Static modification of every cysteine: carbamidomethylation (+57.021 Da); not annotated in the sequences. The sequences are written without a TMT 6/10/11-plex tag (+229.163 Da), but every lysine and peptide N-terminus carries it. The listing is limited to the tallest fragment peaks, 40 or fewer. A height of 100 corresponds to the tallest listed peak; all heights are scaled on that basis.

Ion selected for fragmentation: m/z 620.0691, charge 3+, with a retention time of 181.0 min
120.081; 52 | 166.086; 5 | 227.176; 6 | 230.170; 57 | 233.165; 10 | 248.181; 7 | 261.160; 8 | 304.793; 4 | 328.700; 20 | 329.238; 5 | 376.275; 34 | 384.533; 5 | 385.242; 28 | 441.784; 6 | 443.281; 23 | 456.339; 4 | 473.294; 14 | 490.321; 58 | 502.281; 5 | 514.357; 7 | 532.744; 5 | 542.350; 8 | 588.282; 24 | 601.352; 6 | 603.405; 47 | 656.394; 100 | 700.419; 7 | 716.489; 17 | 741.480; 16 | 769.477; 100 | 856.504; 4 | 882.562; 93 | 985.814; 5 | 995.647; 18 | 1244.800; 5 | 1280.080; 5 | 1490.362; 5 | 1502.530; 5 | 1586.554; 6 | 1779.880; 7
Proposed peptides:
  VNVNLLIFLLNK (prob. 99%)
Molecular formula: C83[13C]8H154N18[15N]2O20
Calculated mass: 1857.1857 Da
Precursor error: -0.1 ppm
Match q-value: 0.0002
Precursor neutral mass: 1857.185 Da
Annotated peaks:
mz,ion
376.275,y1
490.321,y2
603.405,y3
716.489,y4
329.238,b1
443.281,b2
542.350,b3
656.394,b4
769.477,b5
882.562,b6
995.647,b7
473.294,y2-NH3
514.357,a3
741.480,a5
227.176,internal LL
233.165,internal IF-CO
261.160,internal IF
120.081,Imm-F
230.170,tag ion

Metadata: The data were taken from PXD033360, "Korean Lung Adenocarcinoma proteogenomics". Organism of origin: Homo sapiens. Conditions of this sample: material: lung tissue; clinical group: never-smoker lung adenocarcinoma without EGFR or ALK alteration; extract: tryptic peptides, high-pH reversed-phase fraction, global proteome; fraction: 17. Proteins were proteolysed with trypsin. These are HCD spectra acquired on Q Exactive.